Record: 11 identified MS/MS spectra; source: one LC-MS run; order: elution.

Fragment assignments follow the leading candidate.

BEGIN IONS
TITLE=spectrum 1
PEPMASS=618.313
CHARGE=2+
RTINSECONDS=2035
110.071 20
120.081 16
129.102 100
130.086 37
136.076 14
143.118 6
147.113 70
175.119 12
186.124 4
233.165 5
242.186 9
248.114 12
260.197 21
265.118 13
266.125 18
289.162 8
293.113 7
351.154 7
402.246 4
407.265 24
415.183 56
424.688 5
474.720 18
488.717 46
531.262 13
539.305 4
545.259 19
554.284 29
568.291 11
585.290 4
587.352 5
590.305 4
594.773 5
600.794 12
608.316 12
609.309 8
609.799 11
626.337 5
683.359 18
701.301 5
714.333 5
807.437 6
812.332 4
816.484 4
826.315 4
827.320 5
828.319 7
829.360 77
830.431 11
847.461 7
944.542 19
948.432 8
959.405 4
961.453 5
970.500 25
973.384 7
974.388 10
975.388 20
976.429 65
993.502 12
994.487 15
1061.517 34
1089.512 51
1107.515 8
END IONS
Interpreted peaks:
y1	147.113
y2	260.197
y3	407.265
y6	807.437
y7	970.500
y8(2+)	554.284
b3	266.125
b5	585.290
b6	714.333
b7	829.360
b7(2+)	415.183
b8	976.429
b8(2+)	488.717
b9	1089.512
b9(2+)	545.259
y1-H2O	129.102
y1-NH3	130.086
y2-H2O	242.186
b3-H2O	248.114
b7-NH3	812.332
b8-NH3	959.405
a8	948.432
a9	1061.517
prec-H2O(2+)	609.309
prec-NH3(2+)	609.799
imm(H)	110.071
imm(F)	120.081
imm(Y)	136.076
Best match: GAHYREDFLK (confidence 99%)
Species: Sulfurospirillum multivorans
Residues the ladder does not order: G1-A2

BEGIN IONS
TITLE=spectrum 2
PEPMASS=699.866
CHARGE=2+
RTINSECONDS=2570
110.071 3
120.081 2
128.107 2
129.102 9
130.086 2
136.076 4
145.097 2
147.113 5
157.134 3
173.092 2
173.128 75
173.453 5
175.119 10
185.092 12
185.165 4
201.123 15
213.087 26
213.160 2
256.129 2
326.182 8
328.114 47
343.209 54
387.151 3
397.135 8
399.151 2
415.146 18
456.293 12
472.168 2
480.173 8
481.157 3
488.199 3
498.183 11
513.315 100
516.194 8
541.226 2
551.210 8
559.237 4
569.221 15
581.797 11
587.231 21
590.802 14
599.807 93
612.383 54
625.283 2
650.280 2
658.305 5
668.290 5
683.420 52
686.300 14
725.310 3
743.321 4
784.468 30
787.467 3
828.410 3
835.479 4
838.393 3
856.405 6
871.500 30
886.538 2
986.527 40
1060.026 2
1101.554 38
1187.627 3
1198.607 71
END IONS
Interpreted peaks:
y1	175.119
y3	343.209
y4	456.293
y5	513.315
y6	612.383
y7	683.420
y8	784.468
y9	871.500
y10	986.527
y11	1101.554
y12	1198.607
y12(2+)	599.807
b2	201.123
y3-NH3	326.182
y12-H2O(2+)	590.802
a2	173.128
int. TA-CO	145.097
int. TA	173.092
int. PD-CO	185.092
int. PD	213.087
int. PDD	328.114
int. PDDS	415.146
int. PDDST	516.194
int. PDDSTA	587.231
Best match: SIPDDSTAVGLPAR (confidence 99%)
Species: Sulfurospirillum multivorans
Residues the ladder does not order: S1-I2, P12-A13

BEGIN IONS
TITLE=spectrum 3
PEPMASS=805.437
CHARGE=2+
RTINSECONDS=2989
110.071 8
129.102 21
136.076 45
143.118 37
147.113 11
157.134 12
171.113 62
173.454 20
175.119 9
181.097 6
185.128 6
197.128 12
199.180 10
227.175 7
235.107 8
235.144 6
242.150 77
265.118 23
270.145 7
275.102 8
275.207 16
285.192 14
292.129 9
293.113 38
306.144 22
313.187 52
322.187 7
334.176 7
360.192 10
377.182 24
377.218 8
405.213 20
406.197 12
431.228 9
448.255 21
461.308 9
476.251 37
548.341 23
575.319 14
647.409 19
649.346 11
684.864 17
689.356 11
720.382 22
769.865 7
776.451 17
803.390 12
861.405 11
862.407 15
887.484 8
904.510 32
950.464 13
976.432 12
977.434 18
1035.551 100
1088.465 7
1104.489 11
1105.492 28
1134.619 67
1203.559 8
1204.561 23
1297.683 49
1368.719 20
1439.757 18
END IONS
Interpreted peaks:
y1	147.113
y2	275.207
y4	461.308
y5	548.341
y6	647.409
y7	776.451
y8	904.510
y9	1035.551
y10	1134.619
y11	1297.683
y11(2+)	649.346
y12	1368.719
y12(2+)	684.864
y13	1439.757
y13(2+)	720.382
b2	171.113
b3	242.150
b4	313.187
b5	476.251
b6	575.319
y1-H2O	129.102
y8-NH3	887.484
a2	143.118
a4	285.192
a5	448.255
int. AY	235.107
int. AAY	306.144
int. AYV	334.176
int. VAAY	405.213
imm(Y)	136.076
Best match: AVAAYVMQEVSSVKK (confidence 99%)
Species: Sulfurospirillum multivorans
Residues the ladder does not order: A1-V2, S12-V13

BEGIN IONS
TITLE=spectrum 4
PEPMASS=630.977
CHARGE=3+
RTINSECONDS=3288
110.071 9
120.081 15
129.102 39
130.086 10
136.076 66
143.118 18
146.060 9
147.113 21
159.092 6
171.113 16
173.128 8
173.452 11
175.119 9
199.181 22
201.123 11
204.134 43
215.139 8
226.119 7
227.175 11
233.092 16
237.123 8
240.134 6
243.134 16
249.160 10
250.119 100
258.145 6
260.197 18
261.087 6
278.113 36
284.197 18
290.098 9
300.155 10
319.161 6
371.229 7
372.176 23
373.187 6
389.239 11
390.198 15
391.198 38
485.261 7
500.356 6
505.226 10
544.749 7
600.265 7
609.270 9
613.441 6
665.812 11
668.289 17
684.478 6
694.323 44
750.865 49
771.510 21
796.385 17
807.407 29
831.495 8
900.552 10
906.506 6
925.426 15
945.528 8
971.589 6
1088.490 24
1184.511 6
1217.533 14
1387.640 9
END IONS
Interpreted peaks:
y1	147.113
y2	204.134
y3	319.161
y4	390.198
y5	505.226
y6	668.289
y7	796.385
y8	925.426
y9	1088.490
y9(2+)	544.749
y10	1217.533
y10(2+)	609.270
y11(2+)	665.812
y12	1387.640
y12(2+)	694.323
y13(2+)	750.865
y14(2+)	807.407
b2	278.113
b3	391.198
y1-H2O	129.102
y1-NH3	130.086
y10-H2O(2+)	600.265
b2-NH3	261.087
b3-H2O	373.187
a2	250.119
int. LG-CO	143.118
int. LG	171.113
int. LL-CO	199.181
int. LE-CO	215.139
int. LL	227.175
int. EK-H2O	240.134
int. LE	243.134
int. EK	258.145
int. LLG	284.197
int. GLE	300.155
imm(Y)	136.076
Best match: NYLLGLEYEKYDADGK (confidence 99%)
Species: Sulfurospirillum multivorans
Residues the ladder does not order: N1-Y2

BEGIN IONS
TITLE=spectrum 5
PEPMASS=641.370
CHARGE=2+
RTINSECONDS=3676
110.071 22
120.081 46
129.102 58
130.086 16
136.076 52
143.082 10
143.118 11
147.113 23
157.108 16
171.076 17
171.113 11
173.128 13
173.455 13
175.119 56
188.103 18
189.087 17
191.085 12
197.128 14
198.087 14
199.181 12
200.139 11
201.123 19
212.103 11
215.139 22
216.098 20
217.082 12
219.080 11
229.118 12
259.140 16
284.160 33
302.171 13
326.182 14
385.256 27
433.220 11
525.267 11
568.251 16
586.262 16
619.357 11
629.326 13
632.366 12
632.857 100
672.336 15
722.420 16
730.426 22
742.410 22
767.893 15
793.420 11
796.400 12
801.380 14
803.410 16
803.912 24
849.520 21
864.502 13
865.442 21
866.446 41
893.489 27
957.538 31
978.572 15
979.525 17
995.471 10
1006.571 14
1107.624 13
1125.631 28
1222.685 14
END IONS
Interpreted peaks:
y1	175.119
y7	849.520
y8	978.572
y9	1125.631
b3	433.220
b6	730.426
b7	893.489
b8	1006.571
b9	1107.624
y1-H2O	157.108
y2-NH3	259.140
prec-H2O(2+)	632.366
prec-NH3(2+)	632.857
imm(F)	120.081
imm(Y)	136.076
Best match: RFEALLYLTR (confidence 99%)
Species: Sulfurospirillum multivorans
Residues the ladder does not order: A4-L6

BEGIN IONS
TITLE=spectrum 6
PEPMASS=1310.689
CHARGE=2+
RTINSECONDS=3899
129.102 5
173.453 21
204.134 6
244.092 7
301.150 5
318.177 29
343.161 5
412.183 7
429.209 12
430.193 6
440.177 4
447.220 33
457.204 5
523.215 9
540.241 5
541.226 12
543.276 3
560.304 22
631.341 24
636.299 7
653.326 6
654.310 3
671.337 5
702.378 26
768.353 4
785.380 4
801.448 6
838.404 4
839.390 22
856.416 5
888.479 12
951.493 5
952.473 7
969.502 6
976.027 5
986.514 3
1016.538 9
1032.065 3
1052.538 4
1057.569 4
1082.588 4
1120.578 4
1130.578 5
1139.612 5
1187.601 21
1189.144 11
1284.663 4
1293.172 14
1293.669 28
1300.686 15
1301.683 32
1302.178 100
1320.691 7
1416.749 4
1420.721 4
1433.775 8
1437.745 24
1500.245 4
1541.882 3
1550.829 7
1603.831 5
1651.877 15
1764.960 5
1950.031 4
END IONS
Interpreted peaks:
y2	204.134
y3	318.177
y4	447.220
y5	560.304
y6	631.341
y7	702.378
y8	801.448
y9	888.479
y11	1016.538
y12	1130.578
y13	1187.601
y14	1300.686
y15	1437.745
y16	1550.829
y17	1651.877
y18	1764.960
y20	1950.031
y21(2+)	1032.065
y22(2+)	1082.588
y23(2+)	1139.612
y24(2+)	1189.144
b2	244.092
b3	343.161
b4	457.204
b6	671.337
b7	785.380
b8	856.416
b9	969.502
b12	1320.691
b13	1433.775
y1-H2O	129.102
y3-NH3	301.150
y4-H2O	429.209
y4-NH3	430.193
y5-NH3	543.276
y15-NH3	1420.721
b4-NH3	440.177
b5-H2O	540.241
b5-NH3	541.226
b6-H2O	653.326
b6-NH3	654.310
b7-NH3	768.353
b8-H2O	838.404
b8-NH3	839.390
b9-H2O	951.493
b9-NH3	952.473
b10-H2O	1052.538
b13-NH3	1416.749
b20-H2O(2+)	986.514
prec-H2O(2+)	1301.683
prec-NH3(2+)	1302.178
Best match: QDVNTLNAITLHLGNGASVAAIENGK (confidence 99%)
Species: Sulfurospirillum multivorans
Residues the ladder does not order: Q1-D2, G16-A17, G25-K26

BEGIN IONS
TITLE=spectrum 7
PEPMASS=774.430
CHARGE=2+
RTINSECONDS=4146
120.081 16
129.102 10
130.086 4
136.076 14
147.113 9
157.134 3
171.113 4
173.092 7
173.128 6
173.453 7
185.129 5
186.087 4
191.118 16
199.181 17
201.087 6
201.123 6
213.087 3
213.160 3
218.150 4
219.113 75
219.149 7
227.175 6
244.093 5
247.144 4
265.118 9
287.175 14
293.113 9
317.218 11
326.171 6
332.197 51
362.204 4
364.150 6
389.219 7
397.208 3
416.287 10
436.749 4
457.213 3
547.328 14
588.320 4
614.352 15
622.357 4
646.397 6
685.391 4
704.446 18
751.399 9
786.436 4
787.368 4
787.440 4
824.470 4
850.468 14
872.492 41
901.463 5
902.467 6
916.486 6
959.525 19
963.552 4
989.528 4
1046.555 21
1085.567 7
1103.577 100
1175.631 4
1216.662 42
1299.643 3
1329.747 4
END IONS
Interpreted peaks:
y1	147.113
y3	317.218
y4	416.287
y5	547.328
y6	646.397
y8	872.492
y8(2+)	436.749
y9	959.525
y10	1046.555
y11	1103.577
y12	1216.662
y13	1329.747
b2	219.113
b3	332.197
b9	902.467
y1-H2O	129.102
y1-NH3	130.086
y11-H2O	1085.567
a2	191.118
int. AI-CO	157.134
int. IG	171.113
int. AI	185.129
int. II-CO	199.181
int. II	227.175
int. PEV	326.171
int. PEVM	457.213
imm(F)	120.081
Best match: FAIIGSSPEVMVGLK (confidence 99%)
Residues the ladder does not order: F1-A2, P8-E9, G13-L14
Further peaks fit a co-eluting peptide: FVTLDVANAEAGDLDTAPLGEAK, charge 3, m/z 773.06; its peaks: y2 218.150, b2 247.144, y6 614.352, y7 685.391, y8 786.436, y9 901.463

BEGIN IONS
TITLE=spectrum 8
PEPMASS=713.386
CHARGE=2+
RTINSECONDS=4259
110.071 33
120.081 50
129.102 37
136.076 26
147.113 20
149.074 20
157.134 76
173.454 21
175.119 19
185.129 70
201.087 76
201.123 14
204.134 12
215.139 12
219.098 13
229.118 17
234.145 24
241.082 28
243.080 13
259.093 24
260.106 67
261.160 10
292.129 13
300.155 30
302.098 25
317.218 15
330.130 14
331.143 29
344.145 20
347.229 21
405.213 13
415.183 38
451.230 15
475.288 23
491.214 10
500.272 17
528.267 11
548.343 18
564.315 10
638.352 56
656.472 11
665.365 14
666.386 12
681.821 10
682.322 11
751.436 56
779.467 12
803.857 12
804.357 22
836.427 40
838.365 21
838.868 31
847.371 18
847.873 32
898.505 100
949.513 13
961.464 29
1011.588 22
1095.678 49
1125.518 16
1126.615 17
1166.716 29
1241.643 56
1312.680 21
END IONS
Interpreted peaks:
y1	147.113
y2	234.145
y3	347.229
y4	475.288
y5	638.352
y6	751.436
y7	898.505
y8	1011.588
y9	1126.615
y10	1241.643
y11	1312.680
b2	185.129
b3	300.155
b4	415.183
b5	528.267
y1-H2O	129.102
a2	157.134
a5	500.272
int. LS	201.123
int. DL	229.118
int. LF	261.160
int. YQ	292.129
int. ADD	302.098
int. DDL	344.145
int. LYQ	405.213
int. DDLF	491.214
imm(F)	120.081
imm(Y)	136.076
Best match: LADDLFLYQLSK (confidence 99%)
Species: Sulfurospirillum multivorans
Residues the ladder does not order: none
Further peaks fit a co-eluting peptide: MQAPNEVLLILGK, charge 2, m/z 713.41; its peaks: y2 204.134, b2 260.106, y3 317.218, b3 331.143, y6 656.472, y10 1095.678, y11 1166.716

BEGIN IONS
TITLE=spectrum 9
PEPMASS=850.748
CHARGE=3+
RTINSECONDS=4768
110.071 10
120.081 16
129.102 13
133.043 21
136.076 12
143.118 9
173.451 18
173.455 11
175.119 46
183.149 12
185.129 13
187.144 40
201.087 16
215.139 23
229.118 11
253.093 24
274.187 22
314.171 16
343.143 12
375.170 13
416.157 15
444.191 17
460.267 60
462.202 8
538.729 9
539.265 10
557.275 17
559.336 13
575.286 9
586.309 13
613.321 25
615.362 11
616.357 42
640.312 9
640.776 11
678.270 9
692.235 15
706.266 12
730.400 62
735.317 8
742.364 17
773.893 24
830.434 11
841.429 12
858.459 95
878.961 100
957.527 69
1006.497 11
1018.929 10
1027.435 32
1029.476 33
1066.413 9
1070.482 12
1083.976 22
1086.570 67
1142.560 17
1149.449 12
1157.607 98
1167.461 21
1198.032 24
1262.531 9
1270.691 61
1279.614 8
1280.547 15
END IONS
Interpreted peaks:
y1	175.119
y2	274.187
y3	460.267
y4	559.336
y5	616.357
y6	730.400
y7	858.459
y8	957.527
y9	1086.570
y10	1157.607
y11	1270.691
b2	215.139
b3	375.170
b4	462.202
b5	575.286
b6	735.317
b11	1167.461
b12	1280.547
y7-NH3	841.429
b4-H2O	444.191
b5-H2O	557.275
b11-H2O	1149.449
b12-H2O	1262.531
a2	187.144
int. IA	185.129
int. AE	201.087
int. EV	229.118
int. IAE	314.171
imm(C(cam))	133.043
Best match: TIC[Carbamidomethyl]SIC[Carbamidomethyl]SAGC[Carbamidomethyl]GIIAEVQNGVWVR (confidence 99%)
Species: Sulfurospirillum multivorans
Residues the ladder does not order: T1-I2, S7-G11
Further peaks fit a co-eluting peptide: DHYM[Oxidation]EPEYEFLRPEGSGIIDVPLGPLHITADEPGHFR, charge 5, m/z 850.81; its peaks: b2 253.093, b3 416.157, y5 613.321, b5 692.235, y6 742.364, y9 1029.476, y10 1142.560, y11 1279.614

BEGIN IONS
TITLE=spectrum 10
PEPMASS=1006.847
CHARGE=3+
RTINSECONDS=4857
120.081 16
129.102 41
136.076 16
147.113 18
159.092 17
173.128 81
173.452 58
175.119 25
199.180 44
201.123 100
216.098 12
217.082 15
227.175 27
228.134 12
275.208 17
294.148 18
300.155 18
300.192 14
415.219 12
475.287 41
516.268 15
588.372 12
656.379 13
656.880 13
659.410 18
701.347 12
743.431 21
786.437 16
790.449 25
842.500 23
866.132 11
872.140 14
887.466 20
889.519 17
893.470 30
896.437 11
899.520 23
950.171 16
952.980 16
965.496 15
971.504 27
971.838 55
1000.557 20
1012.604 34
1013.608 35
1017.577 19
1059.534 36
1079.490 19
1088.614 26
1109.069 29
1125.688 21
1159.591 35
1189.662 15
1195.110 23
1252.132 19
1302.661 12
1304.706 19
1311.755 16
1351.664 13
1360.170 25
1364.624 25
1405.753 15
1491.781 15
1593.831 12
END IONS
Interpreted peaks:
y1	175.119
y10	1079.490
y13	1364.624
y17(2+)	896.437
y18(2+)	952.980
y20(2+)	1059.534
y21(2+)	1109.069
y22(2+)	1159.591
y23(2+)	1195.110
y24(2+)	1252.132
y25(2+)	1302.661
y26(2+)	1360.170
b2	201.123
b3	300.192
b4	415.219
b5	516.268
b7	701.347
y26-NH3(2+)	1351.664
a2	173.128
Best match: SLVDTNATVNVIVQSIGDISGEM[Oxidation]NGNAKR (confidence 90%)
Residues the ladder does not order: S1-L2, N10-V11, V13-I16, G17-I19, S20-K28
Further peaks fit a co-eluting peptide: LISSDKVVGIIGELTSTNTAQVMAIAEKK, charge 3, m/z 1006.23; its peaks: y1 147.113, b2 227.175, y2 275.208, y4 475.287, y5 588.372, y6 659.410, b7 743.431, y7 790.449, b8 842.500, y8 889.519, b9 899.520, b10 1012.604, y9 1017.577, y10 1088.614, b11 1125.688, y11 1189.662, b13 1311.755, y14 1491.781

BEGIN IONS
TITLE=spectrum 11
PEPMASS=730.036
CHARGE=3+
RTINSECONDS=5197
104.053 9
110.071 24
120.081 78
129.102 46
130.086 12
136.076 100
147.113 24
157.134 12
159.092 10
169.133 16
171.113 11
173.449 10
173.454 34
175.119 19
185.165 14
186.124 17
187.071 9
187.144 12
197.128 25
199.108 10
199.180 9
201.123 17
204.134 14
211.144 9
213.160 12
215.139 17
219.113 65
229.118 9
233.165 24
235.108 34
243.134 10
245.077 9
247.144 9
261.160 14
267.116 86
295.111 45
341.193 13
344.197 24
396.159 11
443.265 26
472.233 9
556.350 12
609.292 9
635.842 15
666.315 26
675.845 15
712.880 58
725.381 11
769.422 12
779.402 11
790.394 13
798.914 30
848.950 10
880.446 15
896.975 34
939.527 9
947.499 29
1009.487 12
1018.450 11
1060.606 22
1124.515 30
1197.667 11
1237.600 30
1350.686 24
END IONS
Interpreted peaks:
y1	147.113
y2	204.134
y3	341.193
y4	472.233
y5	609.292
y6	666.315
y7	779.402
y8	880.446
y9	1009.487
y10	1124.515
y11	1237.600
y12	1350.686
y12(2+)	675.845
y13(2+)	725.381
y14(2+)	798.914
y16(2+)	896.975
y17(2+)	947.499
b2	295.111
b3	396.159
y1-H2O	129.102
y1-NH3	130.086
y2-H2O	186.124
y14-NH3(2+)	790.394
a2	267.116
int. PV-CO	169.133
int. LG	171.113
int. VL-CO	185.165
int. TL-CO	187.144
int. PV	197.128
int. TP	199.108
int. LD-CO	201.123
int. VL	213.160
int. TL	215.139
int. LD	229.118
int. DE	245.077
int. VF	247.144
int. PVF	344.197
int. PVFV	443.265
int. PVFVL	556.350
imm(M)	104.053
imm(H)	110.071
imm(F)	120.081
imm(Y)	136.076
Best match: YMTPVFVLLDETLGHMHGK (confidence 99%)
Residues the ladder does not order: Y1-M2, P4-V5

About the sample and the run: Species listed for the study: Sulfurospirillum multivorans and Sulfurospirillum cavolei NBRC 109482. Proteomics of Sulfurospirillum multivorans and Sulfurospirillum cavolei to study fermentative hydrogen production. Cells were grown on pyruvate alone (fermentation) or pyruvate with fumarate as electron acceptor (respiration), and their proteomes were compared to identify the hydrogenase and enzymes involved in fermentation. Sample details: material: cells; extract: crude extract, short SDS gel cleanup. Digestion protease: trypsin. Fragmentation by HCD; spectra measured on Orbitrap Fusion.